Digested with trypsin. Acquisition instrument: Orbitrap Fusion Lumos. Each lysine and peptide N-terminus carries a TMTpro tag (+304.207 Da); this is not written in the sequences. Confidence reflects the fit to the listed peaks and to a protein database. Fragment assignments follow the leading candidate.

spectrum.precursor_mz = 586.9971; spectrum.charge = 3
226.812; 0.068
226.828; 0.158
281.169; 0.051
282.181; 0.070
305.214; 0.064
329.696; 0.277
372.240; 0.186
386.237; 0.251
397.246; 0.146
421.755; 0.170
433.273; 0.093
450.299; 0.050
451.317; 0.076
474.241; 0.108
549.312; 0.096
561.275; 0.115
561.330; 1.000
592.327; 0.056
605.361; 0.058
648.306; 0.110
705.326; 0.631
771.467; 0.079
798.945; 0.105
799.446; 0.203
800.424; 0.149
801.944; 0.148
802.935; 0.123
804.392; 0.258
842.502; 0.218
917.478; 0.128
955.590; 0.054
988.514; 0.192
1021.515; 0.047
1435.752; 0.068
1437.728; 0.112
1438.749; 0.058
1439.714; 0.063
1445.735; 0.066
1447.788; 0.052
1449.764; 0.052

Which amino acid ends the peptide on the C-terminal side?
The residue is arginine (R).

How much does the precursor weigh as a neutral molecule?
The expression (m/z − 1.00728) × 3 evaluates to 1757.969 Da.

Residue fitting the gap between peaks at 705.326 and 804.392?
They sit 99.066 apart, and that matches valine (V) (residue mass 99.068).

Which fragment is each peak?
y5 (474.241); y6 +S (561.275); y7 +S (648.306); y8 +G (705.326); y9 +V (804.392); y10 +L (917.478); y11 +A (988.514); b2 +AG (433.273); b3 +Q (561.330); b5 +PI (771.467); b6 +A (842.502); b7 +L (955.590); internal PIA (282.181); whole tag (305.214)

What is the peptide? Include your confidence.
AGQPIALVGSSGGQGR
ID confidence: firm

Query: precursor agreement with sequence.
That is an error of -0.8 ppm, since the calculated m/z is 586.9976.